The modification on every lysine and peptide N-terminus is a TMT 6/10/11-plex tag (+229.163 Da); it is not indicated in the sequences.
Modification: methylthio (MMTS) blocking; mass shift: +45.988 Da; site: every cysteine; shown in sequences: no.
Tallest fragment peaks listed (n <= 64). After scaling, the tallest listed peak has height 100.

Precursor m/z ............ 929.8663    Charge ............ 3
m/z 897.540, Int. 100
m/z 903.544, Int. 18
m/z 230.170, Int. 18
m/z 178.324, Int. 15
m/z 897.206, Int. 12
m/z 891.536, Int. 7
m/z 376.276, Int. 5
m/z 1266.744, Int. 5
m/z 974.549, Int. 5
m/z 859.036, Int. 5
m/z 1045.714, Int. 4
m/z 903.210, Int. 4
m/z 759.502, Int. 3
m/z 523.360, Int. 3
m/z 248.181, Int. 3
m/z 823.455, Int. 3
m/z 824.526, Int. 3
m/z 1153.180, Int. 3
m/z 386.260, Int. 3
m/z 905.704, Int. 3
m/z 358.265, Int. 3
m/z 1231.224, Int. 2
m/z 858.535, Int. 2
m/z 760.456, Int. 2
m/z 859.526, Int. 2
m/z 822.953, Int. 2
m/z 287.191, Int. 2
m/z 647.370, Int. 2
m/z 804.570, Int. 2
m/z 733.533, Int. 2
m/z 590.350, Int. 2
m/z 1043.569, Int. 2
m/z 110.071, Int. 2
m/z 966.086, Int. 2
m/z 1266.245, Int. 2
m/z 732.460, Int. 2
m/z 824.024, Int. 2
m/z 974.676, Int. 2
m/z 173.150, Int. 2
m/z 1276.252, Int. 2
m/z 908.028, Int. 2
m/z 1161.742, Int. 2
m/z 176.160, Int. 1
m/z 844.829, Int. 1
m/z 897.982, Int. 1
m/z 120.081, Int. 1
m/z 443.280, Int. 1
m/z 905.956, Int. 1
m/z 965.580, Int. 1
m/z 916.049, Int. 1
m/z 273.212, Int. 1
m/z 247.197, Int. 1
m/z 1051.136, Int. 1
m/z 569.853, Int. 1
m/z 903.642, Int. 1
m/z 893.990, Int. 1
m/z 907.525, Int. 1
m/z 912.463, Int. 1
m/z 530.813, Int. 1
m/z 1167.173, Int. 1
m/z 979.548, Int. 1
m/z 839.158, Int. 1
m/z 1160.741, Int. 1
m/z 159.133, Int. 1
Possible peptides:
- GVGFGLVDS(+79.97)EKDAAVAKK - 0.99
Elemental formula: C111[13C]16H212N25[15N]4O37P | Calculated monoisotopic mass: 2786.5755 Da | Precursor error: +0.6 ppm | Intensity explained: 37% | Bonds covered: 17 of 17 | Organism: Mus musculus | Order taken from the database: none
Identified fragments:
whole tag	230.170
precursor-H3PO4+++	897.206
y1	376.276
b8	974.549
y10-H3PO4++ 13C	859.036
y6	1045.714
y8++	759.502
y6++	523.360
b12-H3PO4++ 13C	823.455
y9++ 13C	824.526
b2	386.260
a2	358.265
y10-H3PO4++	858.535
b6	760.456
b7	859.526
b12-H3PO4++	822.953
b1	287.191
b5	647.370
y3	804.570
y2	733.533
b4	590.350
b9-H3PO4	1043.569
y12-H3PO4++ 13C	966.086
a6	732.460
y9++	824.024
y5	974.676
y10++ 13C	908.028
y7 13C	1161.742
imm F	120.081
b3	443.280
y12-H3PO4++	965.580
y11-H3PO4++	916.049
y4	903.642
b14-H3PO4++	893.990
y10++	907.525
y7	1160.741

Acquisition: The sample originates from Mus musculus. Experimental condition: strain: C57BL/6J; material: quadriceps muscle; extract: TiO2 phosphopeptide enrichment (acetyl-lysine flow-through); sex: male; mixed groups: young, aged, aged + Corylin, pooled reference. The peptides come from proteins digested with trypsin. The instrument was Orbitrap Fusion Lumos.